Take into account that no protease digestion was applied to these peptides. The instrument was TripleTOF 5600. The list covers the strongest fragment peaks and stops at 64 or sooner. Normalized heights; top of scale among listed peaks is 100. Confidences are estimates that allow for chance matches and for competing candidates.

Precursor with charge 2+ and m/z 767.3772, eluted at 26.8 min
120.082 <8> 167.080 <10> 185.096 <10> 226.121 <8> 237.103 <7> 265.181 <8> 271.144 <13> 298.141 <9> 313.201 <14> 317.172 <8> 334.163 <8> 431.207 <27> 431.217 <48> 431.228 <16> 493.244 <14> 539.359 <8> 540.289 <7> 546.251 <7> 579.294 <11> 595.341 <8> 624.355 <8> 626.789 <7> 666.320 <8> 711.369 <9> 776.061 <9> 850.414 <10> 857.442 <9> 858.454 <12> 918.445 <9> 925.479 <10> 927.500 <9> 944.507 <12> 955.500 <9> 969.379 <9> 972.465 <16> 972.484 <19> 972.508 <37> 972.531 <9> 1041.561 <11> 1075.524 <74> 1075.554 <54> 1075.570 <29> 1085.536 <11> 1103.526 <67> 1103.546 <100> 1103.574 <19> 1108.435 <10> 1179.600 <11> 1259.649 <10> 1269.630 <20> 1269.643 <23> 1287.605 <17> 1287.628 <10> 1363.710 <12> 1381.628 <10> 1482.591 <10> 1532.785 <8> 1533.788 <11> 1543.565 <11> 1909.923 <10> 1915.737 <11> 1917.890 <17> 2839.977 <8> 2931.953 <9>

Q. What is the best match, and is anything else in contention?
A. GPAELRSFNMPSLD (confidence 99%)

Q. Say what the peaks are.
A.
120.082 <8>[immonium F] 167.080 <10>[?] 185.096 <10>[?] 226.121 <8>[b3] 237.103 <7>[?] 265.181 <8>[?] 271.144 <13>[?] 298.141 <9>[internal PAE] 313.201 <14>[?] 317.172 <8>[?] 334.163 <8>[y3] 431.207 <27>[?] 431.217 <48>[y4] 431.228 <16>[?] 493.244 <14>[?] 539.359 <8>[?] 540.289 <7>[?] 546.251 <7>[?] 579.294 <11>[?] 595.341 <8>[?] 624.355 <8>[b6] 626.789 <7>[?] 666.320 <8>[?] 711.369 <9>[b7] 776.061 <9>[?] 850.414 <10>[?] 857.442 <9>[?] 858.454 <12>[b8] 918.445 <9>[?] 925.479 <10>[?] 927.500 <9>[?] 944.507 <12>[a9] 955.500 <9>[?] 969.379 <9>[?] 972.465 <16>[?] 972.484 <19>[b9] 972.508 <37>[?] 972.531 <9>[?] 1041.561 <11>[?] 1075.524 <74>[?] 1075.554 <54>[?] 1075.570 <29>[?] 1085.536 <11>[b10-H2O] 1103.526 <67>[b10] 1103.546 <100>[?] 1103.574 <19>[?] 1108.435 <10>[?] 1179.600 <11>[y10] 1259.649 <10>[?] 1269.630 <20>[b12-H2O] 1269.643 <23>[?] 1287.605 <17>[b12] 1287.628 <10>[?] 1363.710 <12>[?] 1381.628 <10>[?] 1482.591 <10>[?] 1532.785 <8>[?] 1533.788 <11>[?] 1543.565 <11>[?] 1909.923 <10>[?] 1915.737 <11>[?] 1917.890 <17>[?] 2839.977 <8>[?] 2931.953 <9>[?]

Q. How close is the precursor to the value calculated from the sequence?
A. Calculated m/z: 767.3719; error: +6.9 ppm.

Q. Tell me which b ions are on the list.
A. b3, b6, b7, b8, b9, b10 and b12.

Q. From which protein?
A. Melanoma inhibitory activity protein 2 (MIA2, Q96PC5), residues 1244 to 1257 (not unique: other genes encoding it, 1).

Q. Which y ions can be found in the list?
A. y3, y4 and y10.